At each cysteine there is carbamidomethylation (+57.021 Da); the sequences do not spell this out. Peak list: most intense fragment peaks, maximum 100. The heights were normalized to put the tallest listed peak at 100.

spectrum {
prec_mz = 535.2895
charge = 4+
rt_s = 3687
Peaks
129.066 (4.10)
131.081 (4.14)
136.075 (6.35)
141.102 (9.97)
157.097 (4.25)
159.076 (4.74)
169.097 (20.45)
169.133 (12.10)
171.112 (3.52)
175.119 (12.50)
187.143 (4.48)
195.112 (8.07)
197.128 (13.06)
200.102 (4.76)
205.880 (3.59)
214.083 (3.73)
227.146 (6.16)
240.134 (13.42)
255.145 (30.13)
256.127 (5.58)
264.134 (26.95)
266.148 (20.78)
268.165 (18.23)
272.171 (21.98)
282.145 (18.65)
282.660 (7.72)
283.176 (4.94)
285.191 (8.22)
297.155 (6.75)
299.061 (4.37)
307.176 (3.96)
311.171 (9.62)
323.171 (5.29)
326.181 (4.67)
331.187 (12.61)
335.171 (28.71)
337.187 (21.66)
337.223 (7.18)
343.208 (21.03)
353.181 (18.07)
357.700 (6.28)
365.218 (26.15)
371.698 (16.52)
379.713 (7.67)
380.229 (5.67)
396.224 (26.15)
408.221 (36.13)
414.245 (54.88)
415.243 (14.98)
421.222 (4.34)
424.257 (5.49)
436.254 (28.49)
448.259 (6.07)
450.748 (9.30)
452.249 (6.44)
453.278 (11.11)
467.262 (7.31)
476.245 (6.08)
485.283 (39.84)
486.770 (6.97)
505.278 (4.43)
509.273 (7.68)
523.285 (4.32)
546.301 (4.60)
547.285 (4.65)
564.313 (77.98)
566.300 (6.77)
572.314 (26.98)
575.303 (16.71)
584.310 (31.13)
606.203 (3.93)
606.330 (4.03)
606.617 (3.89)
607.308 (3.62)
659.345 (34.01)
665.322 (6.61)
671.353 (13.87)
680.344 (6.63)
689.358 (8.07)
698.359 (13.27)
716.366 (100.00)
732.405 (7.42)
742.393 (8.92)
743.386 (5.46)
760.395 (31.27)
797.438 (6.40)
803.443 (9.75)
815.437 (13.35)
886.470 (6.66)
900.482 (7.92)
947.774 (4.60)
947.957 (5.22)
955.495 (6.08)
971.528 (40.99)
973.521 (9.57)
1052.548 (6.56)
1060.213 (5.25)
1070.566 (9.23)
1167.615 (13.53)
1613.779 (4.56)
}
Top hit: PAPVAQPPAAAPPSAVGSSAAAPR - 99%
Modified residues: none; Monoisotopic mass: 2137.1280 Da; Share of listed intensity explained: 72%; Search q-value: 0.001; Measured neutral mass: 2137.129 Da; Order not fixed by the main ion series: P1-A2, P7-A11, P13-S14
Identified fragments: 131.081 is internal SA-CO, 141.102 is a2, 157.097 is internal VG, 159.076 is internal SA, 169.097 is b2, 169.133 is internal PV-CO, 171.112 is internal VA, 175.119 is y1, 195.112 is internal PP, 197.128 is internal PV, 200.102 is internal AQ, 240.134 is internal PAA, 255.145 is y2-NH3, 256.127 is internal PSA, 264.134 is internal PPS-H2O, 266.148 is b3, 268.165 is internal APV, 272.171 is y2, 282.145 is internal PPS, 297.155 is internal AQP, 311.171 is internal PAAA, 323.171 is internal QPP, 326.181 is y3-NH3, 337.187 is internal PPAA, 337.223 is a4, 343.208 is y3, 353.181 is internal APPS, 365.218 is b4, 396.224 is internal PVAQ, 408.221 is y9 2+, 414.245 is y4, 436.254 is b5, 452.249 is internal PPSAV, 485.283 is y5, 505.278 is internal PPAAAP, 509.273 is internal PPSAVG, 546.301 is b6-H2O, 547.285 is b6-NH3, 564.313 is b6, 572.314 is y6, 575.303 is y13-H2O 2+, 584.310 is y13 2+, 659.345 is y7, 698.359 is y8-H2O, 716.366 is y8, 815.437 is y9, 886.470 is y10, 955.495 is y11-H2O, 971.528 is b11, 1052.548 is y12-H2O, 1070.566 is y12, 1167.615 is y13

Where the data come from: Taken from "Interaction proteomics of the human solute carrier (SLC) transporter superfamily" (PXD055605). The sample originates from Homo sapiens. Recorded for this sample: strain: HEK 293 Jump In T-REx; material: cells; genotype: overexpression of strep-HA-tagged SLC15A3; treatment: doxycycline induction; dose: 1 µg/mL doxycycline; time: 24 h induction; medium: high-glucose DMEM with 10% FBS; extract: StrepTactin affinity purification. Digestion of the proteins employed trypsin. Tandem mass spectra were obtained on Q Exactive by means of HCD fragmentation.